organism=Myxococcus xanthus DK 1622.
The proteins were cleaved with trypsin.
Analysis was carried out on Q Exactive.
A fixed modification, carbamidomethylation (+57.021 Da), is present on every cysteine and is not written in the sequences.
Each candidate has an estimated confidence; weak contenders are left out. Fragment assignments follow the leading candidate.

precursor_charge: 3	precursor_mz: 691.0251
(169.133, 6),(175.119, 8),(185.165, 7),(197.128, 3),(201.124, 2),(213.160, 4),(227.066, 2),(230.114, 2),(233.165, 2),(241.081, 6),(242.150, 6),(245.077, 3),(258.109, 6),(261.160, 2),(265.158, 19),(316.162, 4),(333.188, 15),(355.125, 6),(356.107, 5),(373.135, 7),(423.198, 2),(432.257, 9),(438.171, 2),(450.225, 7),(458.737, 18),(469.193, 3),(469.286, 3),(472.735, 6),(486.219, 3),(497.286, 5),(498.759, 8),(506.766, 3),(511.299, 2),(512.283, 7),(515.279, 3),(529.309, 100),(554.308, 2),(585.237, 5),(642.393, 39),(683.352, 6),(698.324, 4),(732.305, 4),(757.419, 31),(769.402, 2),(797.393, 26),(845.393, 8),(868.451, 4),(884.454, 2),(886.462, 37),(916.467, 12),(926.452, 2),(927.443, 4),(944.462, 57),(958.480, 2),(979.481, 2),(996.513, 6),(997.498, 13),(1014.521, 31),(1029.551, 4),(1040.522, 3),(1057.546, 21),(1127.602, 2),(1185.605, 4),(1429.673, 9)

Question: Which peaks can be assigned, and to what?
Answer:
- 175.119: y1
- 333.188: y3
- 432.257: y4
- 529.309: y5
- 265.158: y5++
- 642.393: y6
- 757.419: y7
- 886.462: y8
- 1014.521: y9
- 1127.602: y10
- 213.160: b2
- 497.286: b4
- 554.308: b5
- 683.352: b6
- 797.393: b7
- 944.462: b8
- 472.735: b8++
- 1057.546: b9
- 1185.605: b10
- 1429.673: b12
- 316.162: y3-NH3
- 511.299: y5-H2O
- 512.283: y5-NH3
- 868.451: y8-H2O
- 996.513: y9-H2O
- 997.498: y9-NH3
- 498.759: y9-H2O++
- 926.452: b8-H2O
- 927.443: b8-NH3
- 1040.522: b9-NH3
- 185.165: a2
- 769.402: a7
- 916.467: a8
- 1029.551: a9
- 169.133: int PV-CO
- 197.128: int PV
- 227.066: int ED-H2O
- 230.114: int QE-CO
- 233.165: int LF-CO
- 242.150: int LQ
- 245.077: int ED
- 258.109: int QE
- 261.160: int LF
- 355.125: int QED-H2O
- 373.135: int QED
- 438.171: int HGEN
- 486.219: int LQED

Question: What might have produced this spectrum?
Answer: VLFHGENFLQEDLPVGTR - 99%

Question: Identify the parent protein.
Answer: LarA-like N-terminal domain-containing protein (MXAN_1529, Q1DC42), residues 28 to 45.

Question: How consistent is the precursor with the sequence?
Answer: The error is 0.0 ppm relative to the theoretical m/z of 691.0251.

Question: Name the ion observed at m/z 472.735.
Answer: The signal at m/z 472.735 corresponds to b8++, namely the first 8 residues (VLFHGENF), charge 2+.

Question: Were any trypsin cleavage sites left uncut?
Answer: No, none.